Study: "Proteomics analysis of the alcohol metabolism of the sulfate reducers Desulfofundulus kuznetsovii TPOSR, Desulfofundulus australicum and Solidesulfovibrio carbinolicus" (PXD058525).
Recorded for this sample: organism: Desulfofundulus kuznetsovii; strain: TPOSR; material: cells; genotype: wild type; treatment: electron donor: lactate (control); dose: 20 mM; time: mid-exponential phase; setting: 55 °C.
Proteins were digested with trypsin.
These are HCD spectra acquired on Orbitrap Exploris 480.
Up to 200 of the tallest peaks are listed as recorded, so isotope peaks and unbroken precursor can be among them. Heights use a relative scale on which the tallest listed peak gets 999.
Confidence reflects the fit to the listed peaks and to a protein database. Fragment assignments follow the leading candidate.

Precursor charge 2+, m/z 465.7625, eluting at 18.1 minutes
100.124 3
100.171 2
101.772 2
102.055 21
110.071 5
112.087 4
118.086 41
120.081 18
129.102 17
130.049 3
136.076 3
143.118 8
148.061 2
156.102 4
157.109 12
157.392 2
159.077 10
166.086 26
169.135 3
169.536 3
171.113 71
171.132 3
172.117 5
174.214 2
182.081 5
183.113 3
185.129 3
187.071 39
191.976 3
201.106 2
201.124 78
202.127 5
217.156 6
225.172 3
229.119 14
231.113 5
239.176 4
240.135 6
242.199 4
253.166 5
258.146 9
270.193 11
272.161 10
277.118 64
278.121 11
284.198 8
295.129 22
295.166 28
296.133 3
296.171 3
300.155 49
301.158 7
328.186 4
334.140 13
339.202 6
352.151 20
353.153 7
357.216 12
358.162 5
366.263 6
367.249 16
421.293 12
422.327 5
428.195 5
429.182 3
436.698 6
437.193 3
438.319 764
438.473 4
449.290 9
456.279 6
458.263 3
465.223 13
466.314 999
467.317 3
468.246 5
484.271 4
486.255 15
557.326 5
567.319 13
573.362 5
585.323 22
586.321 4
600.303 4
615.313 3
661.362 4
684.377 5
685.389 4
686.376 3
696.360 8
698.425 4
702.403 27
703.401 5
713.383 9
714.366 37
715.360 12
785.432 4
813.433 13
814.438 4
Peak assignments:
| m/z | ion |
|---|---|
| 118.086 | y1 +V |
| 217.156 | y2 +V |
| 573.362 | y5 +KVE |
| 702.403 | y6 +E |
| 229.119 | b2 +DI |
| 358.162 | b3 +E |
| 486.255 | b4 +K |
| 585.323 | b5 +V |
| 714.366 | b6 +E |
| 813.433 | b7 +V |
| 328.186 | y3-H2O |
| 468.246 | b4-H2O |
| 567.319 | b5-H2O |
| 696.360 | b6-H2O |
| 201.124 | a2 |
| 458.263 | a4 |
| 557.326 | a5 |
| 686.376 | a6 |
| 102.055 | E immonium |
| 202.127 | a2 isotope |
| 586.321 | b5 isotope |
| 703.401 | y6 isotope |
| 814.438 | b7 isotope |
Best match: DIEKVEVV - moderate
Observed mass: 929.510 Da